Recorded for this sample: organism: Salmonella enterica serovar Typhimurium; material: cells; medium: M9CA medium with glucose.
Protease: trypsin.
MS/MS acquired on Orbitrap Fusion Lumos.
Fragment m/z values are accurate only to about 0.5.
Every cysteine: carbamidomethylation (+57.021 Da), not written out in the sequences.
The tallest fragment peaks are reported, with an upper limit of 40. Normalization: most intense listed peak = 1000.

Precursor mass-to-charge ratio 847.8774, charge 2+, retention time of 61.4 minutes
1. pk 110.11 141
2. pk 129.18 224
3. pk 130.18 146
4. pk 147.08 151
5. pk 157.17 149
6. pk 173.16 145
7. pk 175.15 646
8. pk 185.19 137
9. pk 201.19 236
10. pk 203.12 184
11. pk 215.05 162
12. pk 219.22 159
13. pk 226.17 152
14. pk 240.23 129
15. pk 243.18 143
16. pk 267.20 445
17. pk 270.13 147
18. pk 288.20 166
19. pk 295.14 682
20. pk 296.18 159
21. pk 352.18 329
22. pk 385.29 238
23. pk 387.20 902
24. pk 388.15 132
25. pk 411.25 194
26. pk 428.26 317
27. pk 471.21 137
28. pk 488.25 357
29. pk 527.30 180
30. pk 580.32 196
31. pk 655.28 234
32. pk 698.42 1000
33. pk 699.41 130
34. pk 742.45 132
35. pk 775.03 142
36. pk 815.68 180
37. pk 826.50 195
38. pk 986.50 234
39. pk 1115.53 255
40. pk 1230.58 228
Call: M[+15.9949]FGLDECQPLTPDR [confident]
Chemical formula: C71H111N19O25S2; Calculated mass: 1693.7440 Da; Precursor error: -2.2 ppm; Intensity explained: 59%; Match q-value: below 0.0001; Stretches of unproven order: M1-F2, P9-L10, P12-D13
Identified fragments: y_1-H2O at 157.17; y_1 at 175.15; a_2 at 267.20; b_2 at 295.14; b_3 at 352.18; y_3 at 387.20; y_3 13C at 388.15; y_4-NH3 at 471.21; y_4 at 488.25; b_5 at 580.32; y_6 at 698.42; y_6 13C at 699.41; y_7 at 826.50; y_8 at 986.50; y_9 at 1115.53; y_10 at 1230.58